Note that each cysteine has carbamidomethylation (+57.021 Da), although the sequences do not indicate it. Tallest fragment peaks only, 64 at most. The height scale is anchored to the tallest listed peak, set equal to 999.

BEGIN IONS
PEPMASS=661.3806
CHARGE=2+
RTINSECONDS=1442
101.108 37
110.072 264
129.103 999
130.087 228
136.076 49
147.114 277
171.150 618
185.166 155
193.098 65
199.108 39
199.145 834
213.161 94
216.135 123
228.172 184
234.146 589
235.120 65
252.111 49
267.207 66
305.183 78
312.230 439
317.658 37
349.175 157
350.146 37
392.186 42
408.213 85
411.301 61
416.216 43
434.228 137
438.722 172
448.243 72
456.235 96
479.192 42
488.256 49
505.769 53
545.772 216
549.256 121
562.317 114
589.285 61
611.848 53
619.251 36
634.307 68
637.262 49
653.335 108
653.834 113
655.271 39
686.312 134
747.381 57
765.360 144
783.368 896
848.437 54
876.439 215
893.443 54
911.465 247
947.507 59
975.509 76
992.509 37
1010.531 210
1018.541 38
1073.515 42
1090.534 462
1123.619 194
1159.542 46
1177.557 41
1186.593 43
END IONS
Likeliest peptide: VVIVKPHDEGTK
Posterior probability: 99%
PTMs: none
Elemental formula: C59H100N16O18
Explained intensity: 68%
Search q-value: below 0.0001
Observed mass: 1320.747 Da
Peak assignments:
| m/z | ion |
|---|---|
| 147.114 | y1 |
| 305.183 | y3 |
| 434.228 | y4 |
| 549.256 | y5 |
| 686.312 | y6 |
| 783.368 | y7 |
| 392.186 | y7²⁺ |
| 911.465 | y8 |
| 456.235 | y8²⁺ |
| 1010.531 | y9 |
| 505.769 | y9²⁺ |
| 1123.619 | y10 |
| 562.317 | y10²⁺ |
| 611.848 | y11²⁺ |
| 199.145 | b2 |
| 312.230 | b3 |
| 411.301 | b4 |
| 129.103 | y1-H2O |
| 130.087 | y1-NH3 |
| 416.216 | y4-H2O |
| 765.360 | y7-H2O |
| 893.443 | y8-H2O |
| 171.150 | a2 |
| 185.166 | int VI-CO |
| 213.161 | int VI |
| 228.172 | int VK |
| 235.120 | int PH |
| 350.146 | int PHD |
| 479.192 | int PHDE |
| 637.262 | int PHDEGT |
| 101.108 | Imm-K |
| 110.072 | Imm-H |
Looks chimeric with: HNRPEIEVDSK (2+, m/z 662.34): y2 234.146, b2 252.111, y3 349.175, b3 408.213, y4 448.243, b5 634.307, b7 876.439, b8 975.509, b9 1090.534

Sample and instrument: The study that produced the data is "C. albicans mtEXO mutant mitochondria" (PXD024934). The biological material was derived from Candida albicans. Sample conditions: material: isolated mitochondria; extract: FASP trypsin digest. The digesting enzyme was trypsin. Setup: LTQ Orbitrap Elite, HCD.